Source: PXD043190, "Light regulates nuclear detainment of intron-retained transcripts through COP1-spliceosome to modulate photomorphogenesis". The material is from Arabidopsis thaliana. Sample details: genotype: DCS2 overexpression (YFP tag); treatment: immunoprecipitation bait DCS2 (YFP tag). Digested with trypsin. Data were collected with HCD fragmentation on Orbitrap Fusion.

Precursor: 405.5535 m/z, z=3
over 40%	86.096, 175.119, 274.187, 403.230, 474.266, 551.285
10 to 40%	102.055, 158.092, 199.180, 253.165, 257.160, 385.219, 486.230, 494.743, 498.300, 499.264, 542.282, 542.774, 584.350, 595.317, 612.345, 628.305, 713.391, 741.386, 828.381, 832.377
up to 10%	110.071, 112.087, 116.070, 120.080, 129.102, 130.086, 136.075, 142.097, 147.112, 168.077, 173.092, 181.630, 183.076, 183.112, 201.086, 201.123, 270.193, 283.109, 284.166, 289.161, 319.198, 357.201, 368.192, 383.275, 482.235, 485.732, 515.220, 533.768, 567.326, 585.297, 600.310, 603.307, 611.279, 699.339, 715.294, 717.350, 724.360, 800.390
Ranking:
  LLRDNEAEVR | 99%
Theoretical neutral mass: 1213.6415 Da; Matched intensity: 80%; Cleavages seen: 9 of 9; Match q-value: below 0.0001; Measured neutral mass: 1213.639 Da; Order not fixed by the main ion series: none
What each peak is: 175.119 y1 +R, 274.187 y2 +V, 403.230 y3 +E, 474.266 y4 +A, 603.307 y5 +E, 717.350 y6 +N, 832.377 y7 +D, 494.743 y8^2+ +R, 551.285 y9^2+ +L, 383.275 b3 +LLR, 498.300 b4 +D, 612.345 b5 +N, 741.386 b6 +E, 158.092 y1-17, 257.160 y2-17, 385.219 y3-18, 585.297 y5-18, 699.339 y6-18, 485.732 y8-18^2+, 486.230 y8-17^2+, 542.282 y9-18^2+, 542.774 y9-17^2+, 595.317 b5-17, 724.360 b6-17, 199.180 a2, 584.350 a5, 713.391 a6, 173.092 internal-EA-28, 183.076 internal-EA-18, 201.086 internal-EA, 270.193 internal-LR, 499.264 internal-LRDN, 515.220 internal-RDNE, 86.096 immonium L/I, 102.055 immonium E, 112.087 immonium R-17